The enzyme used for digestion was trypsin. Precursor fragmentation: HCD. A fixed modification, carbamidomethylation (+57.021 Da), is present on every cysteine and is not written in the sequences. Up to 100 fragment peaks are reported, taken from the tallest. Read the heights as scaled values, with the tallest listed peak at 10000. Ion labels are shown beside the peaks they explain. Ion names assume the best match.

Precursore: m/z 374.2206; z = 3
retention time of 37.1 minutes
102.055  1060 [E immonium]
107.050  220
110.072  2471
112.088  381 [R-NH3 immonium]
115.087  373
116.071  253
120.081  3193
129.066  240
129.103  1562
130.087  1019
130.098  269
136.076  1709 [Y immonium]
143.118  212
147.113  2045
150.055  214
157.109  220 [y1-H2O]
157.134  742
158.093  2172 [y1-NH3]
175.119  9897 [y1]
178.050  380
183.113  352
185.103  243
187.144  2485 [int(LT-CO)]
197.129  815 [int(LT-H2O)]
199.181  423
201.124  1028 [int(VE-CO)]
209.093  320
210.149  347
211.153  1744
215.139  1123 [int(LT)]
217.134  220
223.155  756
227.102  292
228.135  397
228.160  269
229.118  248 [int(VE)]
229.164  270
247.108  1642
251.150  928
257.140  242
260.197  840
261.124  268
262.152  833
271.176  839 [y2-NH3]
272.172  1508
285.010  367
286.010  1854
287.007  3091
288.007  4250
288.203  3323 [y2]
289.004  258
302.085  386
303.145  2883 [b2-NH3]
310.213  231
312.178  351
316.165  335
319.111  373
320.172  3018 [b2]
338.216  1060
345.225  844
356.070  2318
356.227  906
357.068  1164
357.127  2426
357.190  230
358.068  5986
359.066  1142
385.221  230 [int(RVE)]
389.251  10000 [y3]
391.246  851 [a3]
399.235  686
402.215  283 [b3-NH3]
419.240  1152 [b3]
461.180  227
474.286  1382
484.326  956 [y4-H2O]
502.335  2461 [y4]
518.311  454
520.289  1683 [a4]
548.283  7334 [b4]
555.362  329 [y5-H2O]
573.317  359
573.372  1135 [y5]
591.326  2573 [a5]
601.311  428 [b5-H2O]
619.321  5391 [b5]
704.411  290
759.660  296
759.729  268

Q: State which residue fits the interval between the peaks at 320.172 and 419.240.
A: The residue mass of valine (V) is 99.068, which matches the gap of 99.068.

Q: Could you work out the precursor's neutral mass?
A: The calculation (m/z − 1.00728) × 3 returns 1119.640 Da.

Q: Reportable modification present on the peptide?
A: No modification to report.

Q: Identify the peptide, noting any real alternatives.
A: YRVEALTLR (confidence 99%)

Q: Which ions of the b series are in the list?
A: b2, b3, b4 and b5.

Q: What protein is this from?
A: GPI-anchor transamidase component GPAA1 (GPAA1, O43292, Homo sapiens), residues 312 to 320.